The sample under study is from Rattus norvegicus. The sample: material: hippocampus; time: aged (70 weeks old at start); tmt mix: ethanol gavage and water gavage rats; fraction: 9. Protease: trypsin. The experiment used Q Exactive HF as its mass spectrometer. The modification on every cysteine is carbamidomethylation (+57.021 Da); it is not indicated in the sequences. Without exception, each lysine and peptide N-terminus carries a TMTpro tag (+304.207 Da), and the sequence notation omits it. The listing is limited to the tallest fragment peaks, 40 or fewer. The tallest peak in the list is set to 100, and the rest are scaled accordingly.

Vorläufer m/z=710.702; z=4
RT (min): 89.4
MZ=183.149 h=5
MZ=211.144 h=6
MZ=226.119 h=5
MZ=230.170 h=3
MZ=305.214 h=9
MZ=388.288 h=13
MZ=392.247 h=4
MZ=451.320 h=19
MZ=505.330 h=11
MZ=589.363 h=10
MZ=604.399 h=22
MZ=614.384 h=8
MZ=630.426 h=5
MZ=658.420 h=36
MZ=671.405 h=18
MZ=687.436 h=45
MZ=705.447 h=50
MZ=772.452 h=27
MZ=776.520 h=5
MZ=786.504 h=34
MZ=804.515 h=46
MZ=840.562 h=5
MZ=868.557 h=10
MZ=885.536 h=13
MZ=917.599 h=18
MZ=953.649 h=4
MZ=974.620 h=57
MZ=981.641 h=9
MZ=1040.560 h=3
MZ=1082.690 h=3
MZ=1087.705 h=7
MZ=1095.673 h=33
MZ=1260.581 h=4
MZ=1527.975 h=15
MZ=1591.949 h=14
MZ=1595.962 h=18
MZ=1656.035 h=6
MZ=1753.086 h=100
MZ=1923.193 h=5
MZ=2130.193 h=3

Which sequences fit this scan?
- SLVTVLGIPQKPIITGYK - 99%

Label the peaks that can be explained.
183.149 -> IP-CO internal; 211.144 -> IP internal; 226.119 -> PQ internal; 305.214 -> tag ion; 392.247 -> b1; 451.320 -> y1; 505.330 -> b2; 604.399 -> b3; 614.384 -> y2; 658.420 -> PQK internal; 671.405 -> y3; 687.436 -> b4-H2O; 705.447 -> b4; 772.452 -> y4; 776.520 -> a5; 786.504 -> b5-H2O; 804.515 -> b5; 868.557 -> PQKPI internal; 885.536 -> y5; 917.599 -> b6; 974.620 -> b7; 981.641 -> PQKPII internal; 1087.705 -> b8; 1095.673 -> y7; 1527.975 -> y8; 1656.035 -> y9; 1753.086 -> y10; 1923.193 -> y12

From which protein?
Cell adhesion molecule 3 (Cadm3, Q1WIM3), residues 120 to 137.

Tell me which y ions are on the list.
y1, y2, y3, y4, y5, y7, y8, y9, y10 and y12.

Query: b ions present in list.
b1, b2, b3, b4, b5, b6, b7 and b8.